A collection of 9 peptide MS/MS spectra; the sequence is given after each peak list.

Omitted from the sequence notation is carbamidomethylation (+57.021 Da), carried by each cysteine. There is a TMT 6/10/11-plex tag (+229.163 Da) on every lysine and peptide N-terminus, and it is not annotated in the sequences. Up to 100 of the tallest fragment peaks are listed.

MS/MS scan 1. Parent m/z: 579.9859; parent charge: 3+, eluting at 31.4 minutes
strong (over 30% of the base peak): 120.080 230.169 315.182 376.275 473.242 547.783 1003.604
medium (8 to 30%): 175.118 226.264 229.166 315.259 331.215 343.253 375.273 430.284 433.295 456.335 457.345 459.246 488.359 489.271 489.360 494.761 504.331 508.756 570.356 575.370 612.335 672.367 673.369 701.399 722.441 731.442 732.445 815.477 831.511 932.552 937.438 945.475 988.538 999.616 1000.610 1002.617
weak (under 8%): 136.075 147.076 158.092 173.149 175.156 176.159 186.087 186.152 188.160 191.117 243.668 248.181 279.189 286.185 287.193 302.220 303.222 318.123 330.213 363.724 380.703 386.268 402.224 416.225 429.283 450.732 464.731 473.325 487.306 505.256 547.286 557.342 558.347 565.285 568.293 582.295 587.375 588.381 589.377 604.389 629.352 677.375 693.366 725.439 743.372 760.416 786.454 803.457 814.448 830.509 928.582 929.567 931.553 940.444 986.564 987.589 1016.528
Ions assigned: y1 +K (376.275), y2 +Q (504.331), y3 +A (575.370), y4 +F (722.441), b1 +R (386.268), b3 +QD (629.352), b3²⁺ (315.182), b4²⁺ +M (380.703), b5²⁺ +A (416.225), b6 +N (945.475), b6²⁺ (473.242), b7 +A (1016.528), b7²⁺ (508.756), b8²⁺ +F (582.295), y2-NH3 (487.306), y3-NH3 (558.347), b3-NH3 (612.335), b4-NH3 (743.372), b6-NH3²⁺ (464.731), immonium F (120.080), cleaved tag (230.169)
Best candidate: RQDMANAFAQK
Estimated probability: 99%
Calculated monoisotopic mass: 1736.9398 Da
Share of listed intensity explained: 33%
Protein's organism: Homo sapiens
Observed mass: 1736.936 Da

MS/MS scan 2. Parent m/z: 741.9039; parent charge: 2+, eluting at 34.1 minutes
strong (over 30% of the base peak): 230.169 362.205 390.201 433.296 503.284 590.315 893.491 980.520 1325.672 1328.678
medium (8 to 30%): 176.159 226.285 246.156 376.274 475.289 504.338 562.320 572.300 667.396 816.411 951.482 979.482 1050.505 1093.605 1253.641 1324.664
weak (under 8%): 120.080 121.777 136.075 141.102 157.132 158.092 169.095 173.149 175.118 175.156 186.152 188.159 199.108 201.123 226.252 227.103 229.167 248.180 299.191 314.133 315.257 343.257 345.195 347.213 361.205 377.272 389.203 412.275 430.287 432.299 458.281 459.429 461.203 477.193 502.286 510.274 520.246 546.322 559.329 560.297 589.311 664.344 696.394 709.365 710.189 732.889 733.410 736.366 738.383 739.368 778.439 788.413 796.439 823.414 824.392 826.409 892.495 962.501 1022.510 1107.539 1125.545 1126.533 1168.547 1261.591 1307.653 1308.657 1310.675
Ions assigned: y1 +K (376.274), y2 +G (433.296), y3 +A (504.338), y4 +Y (667.396), y5 +E (796.439), y6 +P (893.491), y7 +S (980.520), y8 +L (1093.605), b1 +C (390.201), b2 +L (503.284), b3 +S (590.315), b5 +PE (816.411), b6 +Y (979.482), b7 +A (1050.505), b8 +G (1107.539), y7-H2O (962.501), b3-H2O (572.300), a1 (362.205), a2 (475.289), a3 (562.320), a5 (788.413), a6 (951.482), a7 (1022.510), precursor-H2O²⁺ (732.889), internal-PE-CO (199.108), internal-LS (201.123), internal-PE (227.103), internal-SPE (314.133), internal-PEYA (461.203), immonium Y (136.075), cleaved tag (230.169)
Best candidate: CLSPEYAGK
Estimated probability: 99%
Calculated monoisotopic mass: 1481.7954 Da
Share of listed intensity explained: 71%
Protein's organism: Homo sapiens
Observed mass: 1481.793 Da

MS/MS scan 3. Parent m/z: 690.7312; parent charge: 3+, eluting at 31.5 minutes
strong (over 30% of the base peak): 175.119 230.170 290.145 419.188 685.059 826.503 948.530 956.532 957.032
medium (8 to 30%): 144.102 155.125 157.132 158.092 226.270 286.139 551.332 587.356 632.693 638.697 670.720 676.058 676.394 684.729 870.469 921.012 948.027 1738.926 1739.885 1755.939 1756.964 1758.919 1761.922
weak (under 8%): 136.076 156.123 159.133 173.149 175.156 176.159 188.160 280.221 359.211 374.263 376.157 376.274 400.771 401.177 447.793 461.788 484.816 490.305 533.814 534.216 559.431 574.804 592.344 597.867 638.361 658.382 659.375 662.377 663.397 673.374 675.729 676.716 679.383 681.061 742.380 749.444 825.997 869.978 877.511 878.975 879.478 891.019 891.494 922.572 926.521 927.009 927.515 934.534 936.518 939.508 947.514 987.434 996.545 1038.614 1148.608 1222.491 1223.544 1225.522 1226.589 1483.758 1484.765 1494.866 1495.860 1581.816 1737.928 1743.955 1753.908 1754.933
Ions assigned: y1 +R (175.119), y2 +D (290.145), y3 +E (419.188), y4 +D (534.216), y8 (1148.608), y8²⁺ (574.804), y11 +TSF (1483.758), y11²⁺ (742.380), b4 (922.572), b4²⁺ (461.788), b5²⁺ +G (490.305), b6²⁺ +S (533.814), b9²⁺ +LKD (826.503), b10²⁺ +E (891.019), b11²⁺ +D (948.530), y1-NH3 (158.092), y3-H2O (401.177), a1 (559.431), precursor-H2O³⁺ (684.729), precursor-NH3³⁺ (685.059), cleaved tag (230.170), y11 isotope (1484.765)
Best candidate: KTSFGSLKDEDR
Estimated probability: 99%
Calculated monoisotopic mass: 2069.1726 Da
Share of listed intensity explained: 42%
Protein's organism: Homo sapiens
Observed mass: 2069.172 Da

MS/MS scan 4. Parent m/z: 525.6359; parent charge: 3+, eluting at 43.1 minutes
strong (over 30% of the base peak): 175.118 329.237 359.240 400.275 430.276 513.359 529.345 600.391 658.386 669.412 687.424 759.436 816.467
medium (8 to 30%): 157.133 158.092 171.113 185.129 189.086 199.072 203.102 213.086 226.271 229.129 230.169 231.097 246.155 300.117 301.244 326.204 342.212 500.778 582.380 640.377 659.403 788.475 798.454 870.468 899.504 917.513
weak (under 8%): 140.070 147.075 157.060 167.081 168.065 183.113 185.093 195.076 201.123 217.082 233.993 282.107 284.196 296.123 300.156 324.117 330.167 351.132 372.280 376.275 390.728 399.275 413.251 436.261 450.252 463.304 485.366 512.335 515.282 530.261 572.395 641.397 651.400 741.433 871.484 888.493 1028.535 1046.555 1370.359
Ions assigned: y1 +R (175.118), y2 +A (246.155), y3 +L (359.240), y4 +A (430.276), y5 +V (529.345), y6 +E (658.386), y7 +T (759.436), b1 +V (329.237), b2 +A (400.275), b3 +L (513.359), b4 +S (600.391), b5 +S (687.424), b6 +E (816.467), b7 +T (917.513), b8 +E (1046.555), y1-NH3 (158.092), y2-NH3 (229.129), y3-NH3 (342.212), y4-NH3 (413.251), y6-H2O (640.377), y8-H2O (870.468), b4-H2O (582.380), b5-H2O (669.412), b6-H2O (798.454), b7-H2O (899.504), b8-H2O (1028.535), a1 (301.244), a2 (372.280), a3 (485.366), a4 (572.395), a6 (788.475), internal-AL-CO (157.133), internal-VA (171.113), internal-LS-H2O (183.113), internal-AL (185.129), internal-SE-CO (189.086), internal-SE-H2O (199.072), internal-LS (201.123), internal-ET-CO (203.102), internal-ET-H2O (213.086), internal-SE (217.082), internal-ET (231.097), internal-VAL (284.196), internal-EVA (300.156), internal-TEV (330.167), cleaved tag (230.169)
Best candidate: VALSSETEVALAR
Estimated probability: 99%
Calculated monoisotopic mass: 1573.8878 Da
Share of listed intensity explained: 86%
Protein's organism: Homo sapiens
Observed mass: 1573.886 Da

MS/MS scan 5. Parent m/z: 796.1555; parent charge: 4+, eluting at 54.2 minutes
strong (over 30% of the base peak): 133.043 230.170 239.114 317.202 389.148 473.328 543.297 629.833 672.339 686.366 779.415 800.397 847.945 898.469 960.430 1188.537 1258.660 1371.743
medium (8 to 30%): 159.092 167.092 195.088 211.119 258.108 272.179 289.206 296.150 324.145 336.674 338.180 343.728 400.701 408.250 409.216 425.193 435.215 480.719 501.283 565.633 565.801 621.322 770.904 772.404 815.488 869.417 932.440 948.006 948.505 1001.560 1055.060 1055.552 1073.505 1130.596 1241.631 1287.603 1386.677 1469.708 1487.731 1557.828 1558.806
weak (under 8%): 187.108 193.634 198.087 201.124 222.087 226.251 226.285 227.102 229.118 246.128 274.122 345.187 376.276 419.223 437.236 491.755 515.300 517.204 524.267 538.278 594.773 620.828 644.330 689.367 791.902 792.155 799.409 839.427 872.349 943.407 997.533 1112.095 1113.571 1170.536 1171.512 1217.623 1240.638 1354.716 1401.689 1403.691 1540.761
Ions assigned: y1 +K (376.276), y2 +P (473.328), y4²⁺ +GR (343.728), y5 +E (815.488), y5²⁺ (408.250), y7 +GE (1001.560), y7²⁺ (501.283), y8 +E (1130.596), y8²⁺ (565.801), y9 +Q (1258.660), y9²⁺ (629.833), y10 +I (1371.743), y10²⁺ (686.366), y11 +W (1557.828), y11²⁺ (779.415), y12²⁺ +H (847.945), y12³⁺ (565.633), y13²⁺ +T (898.469), y14²⁺ +V (948.006), y15²⁺ +V (997.533), y16²⁺ +D (1055.060), b1 +S (317.202), b3 +PE (543.297), b4 +E (672.339), b5 +Q (800.397), b6 +C (960.430), b7 +L (1073.505), b8 +D (1188.537), b9 +V (1287.603), b10 +V (1386.677), b11 +T (1487.731), y8-NH3 (1113.571), y9-H2O (1240.638), y9-NH3 (1241.631), y9-H2O²⁺ (620.828), y9-NH3²⁺ (621.322), y10-NH3 (1354.716), y11-NH3²⁺ (770.904), y12-NH3²⁺ (839.427), b6-NH3 (943.407), b8-H2O (1170.536), b8-NH3 (1171.512), b11-H2O (1469.708), a1 (289.206), a3 (515.300), a5 (772.404), a6 (932.440), precursor-NH3⁴⁺ (791.902), internal-VT (201.124), internal-TH-CO (211.119), internal-PE (227.102), internal-LD (229.118), internal-TH (239.114), internal-CL-CO (246.128), internal-EQ (258.108), internal-CL (274.122), internal-HW-CO (296.150), internal-HW (324.145), internal-VTH (338.180), internal-CLD (389.148), internal-THW (425.193), internal-QCLD (517.204), internal-THWI (538.278), immonium C(cam) (133.043), immonium W (159.092), cleaved tag (230.170), precursor-NH3⁴⁺ isotope (792.155), y14²⁺ isotope (948.505), y16²⁺ isotope (1055.552)
Best candidate: SPEEQCLDVVTHWIQEGEEGRPK
Estimated probability: 99%
Calculated monoisotopic mass: 3180.5916 Da
Share of listed intensity explained: 83%
Protein's organism: Homo sapiens
Observed mass: 3180.593 Da

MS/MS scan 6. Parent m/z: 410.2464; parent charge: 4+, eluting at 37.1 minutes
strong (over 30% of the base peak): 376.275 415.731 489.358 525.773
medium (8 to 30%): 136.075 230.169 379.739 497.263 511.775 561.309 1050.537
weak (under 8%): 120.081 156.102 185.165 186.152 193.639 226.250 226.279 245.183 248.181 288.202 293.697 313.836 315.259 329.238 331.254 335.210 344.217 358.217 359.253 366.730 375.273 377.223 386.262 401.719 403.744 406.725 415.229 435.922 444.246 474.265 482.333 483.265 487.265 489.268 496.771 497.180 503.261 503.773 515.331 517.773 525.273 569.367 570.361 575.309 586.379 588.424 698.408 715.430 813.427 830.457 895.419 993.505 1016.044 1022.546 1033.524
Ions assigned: y1 +K (376.275), y2 +L (489.358), y2²⁺ (245.183), y3 +V (588.424), b1²⁺ +R (193.639), b3 +LS (586.379), b3²⁺ (293.697), b4 +E (715.430), b4²⁺ (358.217), b5 +D (830.457), b5²⁺ (415.731), b6 +Y (993.505), b6²⁺ (497.263), b7 +G (1050.537), b7²⁺ (525.773), b8²⁺ +V (575.309), y1-NH3 (359.253), y8-H2O²⁺ (561.309), b2-NH3 (482.333), b3-NH3 (569.367), b4-NH3 (698.408), b5-NH3 (813.427), b5-H2O²⁺ (406.725), b7-NH3 (1033.524), a7 (1022.546), immonium Y (136.075), cleaved tag (230.169)
Best candidate: RLSEDYGVLK
Estimated probability: 99%
Calculated monoisotopic mass: 1636.9554 Da
Share of listed intensity explained: 80%
Protein's organism: Homo sapiens
Observed mass: 1636.956 Da

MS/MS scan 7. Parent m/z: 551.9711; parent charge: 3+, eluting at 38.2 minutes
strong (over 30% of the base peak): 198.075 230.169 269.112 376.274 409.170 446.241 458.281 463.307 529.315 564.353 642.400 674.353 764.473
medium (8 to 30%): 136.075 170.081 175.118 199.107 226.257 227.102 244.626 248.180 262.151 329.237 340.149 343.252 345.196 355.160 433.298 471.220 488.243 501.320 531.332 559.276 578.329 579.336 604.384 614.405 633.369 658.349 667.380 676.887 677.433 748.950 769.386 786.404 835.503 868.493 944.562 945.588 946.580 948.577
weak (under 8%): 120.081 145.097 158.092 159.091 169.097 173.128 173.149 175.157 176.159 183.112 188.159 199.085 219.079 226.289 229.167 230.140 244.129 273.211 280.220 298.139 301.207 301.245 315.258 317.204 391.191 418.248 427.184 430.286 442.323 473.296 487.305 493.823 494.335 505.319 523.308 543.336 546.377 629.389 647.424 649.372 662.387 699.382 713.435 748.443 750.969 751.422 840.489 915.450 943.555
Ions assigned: y1 +R (175.118), y2 +S (262.151), y3 +E (391.191), y4 +P (488.243), y4²⁺ (244.626), y5 +A (559.276), y6 +V (658.349), y7 +Q (786.404), y8 +E (915.450), b1 +V (329.237), b2 +E (458.281), b3 +A (529.315), b4 +L (642.400), b6 +PE (868.493), y1-NH3 (158.092), y4-NH3 (471.220), y7-NH3 (769.386), a1 (301.245), a2 (430.286), a3 (501.320), a4 (614.405), internal-APE (298.139), internal-PEQ (355.160), cleaved tag (230.169)
Best candidate: VEALPEQVAPESR
Estimated probability: 99%
Calculated monoisotopic mass: 1652.8936 Da
Share of listed intensity explained: 33%
Protein's organism: Homo sapiens
Observed mass: 1652.891 Da

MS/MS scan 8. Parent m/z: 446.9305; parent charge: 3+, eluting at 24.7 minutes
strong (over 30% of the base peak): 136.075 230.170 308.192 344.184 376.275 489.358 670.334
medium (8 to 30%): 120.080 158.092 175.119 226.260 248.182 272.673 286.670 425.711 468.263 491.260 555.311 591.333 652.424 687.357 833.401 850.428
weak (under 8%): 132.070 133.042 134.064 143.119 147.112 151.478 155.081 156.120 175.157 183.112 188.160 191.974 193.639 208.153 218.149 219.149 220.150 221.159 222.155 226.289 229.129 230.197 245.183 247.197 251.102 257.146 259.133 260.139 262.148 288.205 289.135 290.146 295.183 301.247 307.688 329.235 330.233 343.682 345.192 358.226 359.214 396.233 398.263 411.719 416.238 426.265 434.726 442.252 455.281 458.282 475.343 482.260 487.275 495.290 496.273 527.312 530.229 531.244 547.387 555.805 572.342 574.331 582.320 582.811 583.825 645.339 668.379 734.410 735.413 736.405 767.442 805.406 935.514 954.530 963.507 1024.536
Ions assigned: y1 +K (376.275), y2 +L (489.358), y2²⁺ (245.183), y3 +Y (652.424), y4 +D (767.442), b1²⁺ +R (193.639), b3 +GE (572.342), b3²⁺ (286.670), b4 +D (687.357), b4²⁺ (344.184), b5 +Y (850.428), b5²⁺ (425.711), b6 +L (963.507), b6²⁺ (482.260), y6-H2O (935.514), y6-H2O²⁺ (468.263), b2-NH3 (426.265), b3-NH3 (555.311), b4-NH3 (670.334), b5-NH3 (833.401), immonium Y (136.075), cleaved tag (230.170)
Best candidate: RGEDYLK
Estimated probability: 95%
Calculated monoisotopic mass: 1337.7709 Da
Share of listed intensity explained: 55%
Protein's organism: Homo sapiens
Observed mass: 1337.770 Da

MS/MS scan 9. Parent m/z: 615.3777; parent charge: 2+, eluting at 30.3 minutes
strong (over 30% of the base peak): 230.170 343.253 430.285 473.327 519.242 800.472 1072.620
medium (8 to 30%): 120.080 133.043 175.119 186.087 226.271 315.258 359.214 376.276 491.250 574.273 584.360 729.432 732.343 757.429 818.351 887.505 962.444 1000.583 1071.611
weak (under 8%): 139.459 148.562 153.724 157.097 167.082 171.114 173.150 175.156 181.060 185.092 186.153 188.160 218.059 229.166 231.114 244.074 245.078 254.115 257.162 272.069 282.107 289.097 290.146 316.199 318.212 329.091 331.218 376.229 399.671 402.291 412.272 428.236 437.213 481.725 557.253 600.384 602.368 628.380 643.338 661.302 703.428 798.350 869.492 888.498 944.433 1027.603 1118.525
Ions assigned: y1 +K (376.276), y2 +P (473.327), y3 +E (602.368), y4 +T (703.428), y5 +P (800.472), y6 +S (887.505), b1 +L (343.253), b2 +S (430.285), b4 +PT (628.380), b5 +E (757.429), y3-H2O (584.360), y6-H2O (869.492), b2-H2O (412.272), a1 (315.258), a2 (402.291), a5 (729.432), cleaved tag (230.170)
Best candidate: LSPTEPK
Estimated probability: 98%
Calculated monoisotopic mass: 1228.7433 Da
Share of listed intensity explained: 48%
Protein's organism: Homo sapiens
Observed mass: 1228.741 Da

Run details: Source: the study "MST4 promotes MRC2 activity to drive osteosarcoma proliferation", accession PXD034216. The sample derives from Homo sapiens. Cell pellets lysed in SDT buffer, FASP trypsin digestion, TMT 6-plex labelling, high-pH reverse-phase fractionation, nanoLC C18 separation, Orbitrap data-dependent top10 HCD acquisition in positive mode. Experimental condition: strain: SaOS-2; material: osteosarcoma cells; tmt mix: MST4 overexpression and empty vector control, three replicates each. The digesting enzyme was trypsin. Recorded with HCD fragmentation (instrument: Orbitrap Fusion).